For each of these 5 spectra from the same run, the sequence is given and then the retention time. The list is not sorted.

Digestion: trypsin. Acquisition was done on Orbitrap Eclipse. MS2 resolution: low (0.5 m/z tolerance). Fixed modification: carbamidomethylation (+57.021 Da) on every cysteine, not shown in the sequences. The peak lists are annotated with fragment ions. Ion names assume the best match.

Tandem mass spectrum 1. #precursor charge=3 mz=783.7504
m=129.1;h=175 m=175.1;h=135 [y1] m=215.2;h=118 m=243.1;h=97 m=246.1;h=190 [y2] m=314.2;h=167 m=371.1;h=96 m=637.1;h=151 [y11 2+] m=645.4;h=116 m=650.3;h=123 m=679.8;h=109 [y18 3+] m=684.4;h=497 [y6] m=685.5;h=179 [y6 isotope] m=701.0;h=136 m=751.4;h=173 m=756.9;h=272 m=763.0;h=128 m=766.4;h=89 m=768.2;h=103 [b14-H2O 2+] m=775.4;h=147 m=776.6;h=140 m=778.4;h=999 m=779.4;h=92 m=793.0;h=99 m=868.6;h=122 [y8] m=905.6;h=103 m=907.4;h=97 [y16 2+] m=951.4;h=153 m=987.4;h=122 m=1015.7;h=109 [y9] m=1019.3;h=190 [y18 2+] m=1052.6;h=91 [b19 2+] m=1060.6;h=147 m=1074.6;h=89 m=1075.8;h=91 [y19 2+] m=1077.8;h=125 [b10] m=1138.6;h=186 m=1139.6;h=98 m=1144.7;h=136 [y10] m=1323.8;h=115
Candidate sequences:
1) QALHSGQNQLKEM(ox)AIPVLEAR [high, 99%]
Elution time: 46.5 minutes

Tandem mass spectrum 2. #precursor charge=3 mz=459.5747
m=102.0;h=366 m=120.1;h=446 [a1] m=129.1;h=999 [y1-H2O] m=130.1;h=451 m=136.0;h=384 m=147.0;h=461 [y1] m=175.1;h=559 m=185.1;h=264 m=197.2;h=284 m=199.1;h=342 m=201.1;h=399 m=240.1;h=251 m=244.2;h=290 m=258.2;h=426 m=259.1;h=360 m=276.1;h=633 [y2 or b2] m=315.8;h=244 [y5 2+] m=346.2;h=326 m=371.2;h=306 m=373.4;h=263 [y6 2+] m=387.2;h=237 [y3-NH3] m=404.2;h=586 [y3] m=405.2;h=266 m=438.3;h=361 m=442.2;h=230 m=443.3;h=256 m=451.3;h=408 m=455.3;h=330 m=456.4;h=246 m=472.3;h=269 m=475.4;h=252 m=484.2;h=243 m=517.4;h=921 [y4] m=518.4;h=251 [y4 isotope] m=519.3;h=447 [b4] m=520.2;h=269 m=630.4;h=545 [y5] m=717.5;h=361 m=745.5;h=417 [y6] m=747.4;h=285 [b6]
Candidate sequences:
1) M(ox)QNELDILKEK [high, 99%]
Elution time: 38.5 minutes

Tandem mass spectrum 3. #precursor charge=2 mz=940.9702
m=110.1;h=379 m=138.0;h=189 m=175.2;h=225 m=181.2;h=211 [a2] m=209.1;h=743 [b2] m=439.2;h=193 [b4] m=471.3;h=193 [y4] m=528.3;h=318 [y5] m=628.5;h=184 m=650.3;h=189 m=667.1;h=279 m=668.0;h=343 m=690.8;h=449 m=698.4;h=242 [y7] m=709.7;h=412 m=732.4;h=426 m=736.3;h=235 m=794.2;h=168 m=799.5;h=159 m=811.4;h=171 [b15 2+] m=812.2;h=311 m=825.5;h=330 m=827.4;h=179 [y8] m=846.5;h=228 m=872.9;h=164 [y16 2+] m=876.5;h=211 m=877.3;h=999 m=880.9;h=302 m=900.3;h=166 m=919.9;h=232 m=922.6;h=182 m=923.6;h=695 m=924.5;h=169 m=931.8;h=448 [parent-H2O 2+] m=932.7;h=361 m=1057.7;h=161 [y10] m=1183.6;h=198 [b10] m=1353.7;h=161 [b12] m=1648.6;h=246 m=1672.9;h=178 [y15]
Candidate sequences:
1) HATEQEKTEEGLGPNIK [high, 99%]
Elution time: 17.6 minutes

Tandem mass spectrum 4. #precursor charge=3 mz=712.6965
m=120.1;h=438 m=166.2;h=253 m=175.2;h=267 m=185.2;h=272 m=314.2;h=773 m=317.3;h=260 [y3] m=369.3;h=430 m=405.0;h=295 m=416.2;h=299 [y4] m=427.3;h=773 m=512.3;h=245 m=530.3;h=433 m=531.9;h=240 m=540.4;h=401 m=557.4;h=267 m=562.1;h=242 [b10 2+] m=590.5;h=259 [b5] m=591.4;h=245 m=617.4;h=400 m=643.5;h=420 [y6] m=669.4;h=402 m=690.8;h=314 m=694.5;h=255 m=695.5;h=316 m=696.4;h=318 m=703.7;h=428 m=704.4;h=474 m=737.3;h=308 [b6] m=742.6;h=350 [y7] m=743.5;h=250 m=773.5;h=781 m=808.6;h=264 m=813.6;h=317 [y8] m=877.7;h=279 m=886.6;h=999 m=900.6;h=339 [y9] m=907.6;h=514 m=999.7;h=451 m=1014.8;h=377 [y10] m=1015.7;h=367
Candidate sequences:
1) VM(ox)DDIM(ox)ASNLNSAVQVVGLK [high, 99%]
Elution time: 76.6 minutes

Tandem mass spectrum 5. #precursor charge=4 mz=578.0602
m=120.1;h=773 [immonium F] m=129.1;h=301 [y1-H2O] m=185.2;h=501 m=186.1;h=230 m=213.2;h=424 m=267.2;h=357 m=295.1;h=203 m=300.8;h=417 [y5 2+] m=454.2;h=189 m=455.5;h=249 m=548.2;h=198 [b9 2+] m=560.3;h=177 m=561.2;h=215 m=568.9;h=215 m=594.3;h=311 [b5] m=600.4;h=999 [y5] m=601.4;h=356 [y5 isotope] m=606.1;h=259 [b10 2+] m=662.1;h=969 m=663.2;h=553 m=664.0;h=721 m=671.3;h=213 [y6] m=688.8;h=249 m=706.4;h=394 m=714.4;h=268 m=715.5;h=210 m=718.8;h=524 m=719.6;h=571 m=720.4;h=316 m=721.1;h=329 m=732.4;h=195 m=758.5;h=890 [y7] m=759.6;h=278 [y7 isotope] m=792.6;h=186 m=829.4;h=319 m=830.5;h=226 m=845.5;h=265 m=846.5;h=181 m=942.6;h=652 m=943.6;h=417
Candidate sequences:
1) GKFNFPYKIDDILSAPDLQK [high, 99%]
Elution time: 83.2 minutes